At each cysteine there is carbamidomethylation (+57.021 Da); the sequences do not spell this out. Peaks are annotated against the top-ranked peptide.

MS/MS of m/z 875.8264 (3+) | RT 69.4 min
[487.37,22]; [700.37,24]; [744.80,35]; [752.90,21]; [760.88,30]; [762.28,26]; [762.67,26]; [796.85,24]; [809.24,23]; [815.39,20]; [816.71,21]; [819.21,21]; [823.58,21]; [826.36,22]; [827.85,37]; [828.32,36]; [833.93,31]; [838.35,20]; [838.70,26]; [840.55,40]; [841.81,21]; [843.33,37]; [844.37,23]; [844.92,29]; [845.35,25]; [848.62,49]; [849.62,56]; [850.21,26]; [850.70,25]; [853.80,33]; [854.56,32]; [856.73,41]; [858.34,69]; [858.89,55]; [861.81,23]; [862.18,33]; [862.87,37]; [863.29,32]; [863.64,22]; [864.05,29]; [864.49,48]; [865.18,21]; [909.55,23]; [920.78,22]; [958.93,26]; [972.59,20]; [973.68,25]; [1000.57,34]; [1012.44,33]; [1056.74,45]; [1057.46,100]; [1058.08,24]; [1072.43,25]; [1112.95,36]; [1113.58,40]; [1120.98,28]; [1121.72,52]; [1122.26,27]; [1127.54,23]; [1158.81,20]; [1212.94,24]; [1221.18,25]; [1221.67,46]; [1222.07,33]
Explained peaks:
  762.28 y7
  972.59 y9
  1158.81 y11
  700.37 y13²⁺
  1057.46 y20²⁺
  1120.98 y21²⁺
  1221.67 y23²⁺
  838.35 y24³⁺
  827.85 b16²⁺
Candidate peptides:
1. IASIQNQLASLSIKDAPIIGSFNPK (90%)
Modifications: none; Intensity explained: 16%; Neutral mass: 2624.457 Da

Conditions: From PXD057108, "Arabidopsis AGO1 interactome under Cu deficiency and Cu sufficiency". The sample was sourced from Arabidopsis thaliana. Conditions of this sample: strain: Col-0; material: seedlings; time: 12 days growth; extract: Strep-Tactin affinity purification of TST-AGO1 complexes. The protease used was trypsin. Instrument: Orbitrap Fusion, CID. Fragment m/z values are accurate only to about 0.5.